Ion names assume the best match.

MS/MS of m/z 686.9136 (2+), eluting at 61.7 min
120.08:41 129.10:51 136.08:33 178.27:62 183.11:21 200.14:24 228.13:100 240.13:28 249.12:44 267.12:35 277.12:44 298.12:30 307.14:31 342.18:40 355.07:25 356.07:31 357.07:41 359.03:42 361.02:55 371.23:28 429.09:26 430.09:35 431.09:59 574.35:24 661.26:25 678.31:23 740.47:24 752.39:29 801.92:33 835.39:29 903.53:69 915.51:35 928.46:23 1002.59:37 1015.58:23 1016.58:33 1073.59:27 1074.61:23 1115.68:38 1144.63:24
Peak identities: 136.08 -> imm. Y; 240.13 -> b2-H2O; 371.23 -> b3; 740.47 -> y6; 903.53 -> y7; 1002.59 -> y8; 1115.68 -> y9
Sequence: EKLVYILPLER
Chance of being right: 0.90
Formula: C65H109N15O17; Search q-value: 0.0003; Residues whose order the peaks leave open: E1-K2, I6-R11

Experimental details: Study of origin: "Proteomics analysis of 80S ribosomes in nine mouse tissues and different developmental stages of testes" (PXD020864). The sample under study is from Mus musculus. Experimental condition: material: liver; time: adult; extract: 80S ribosome (monosome) proteins. Protein digestion was performed with trypsin. Peptides were fragmented with HCD and the spectra were recorded on Orbitrap Fusion Lumos.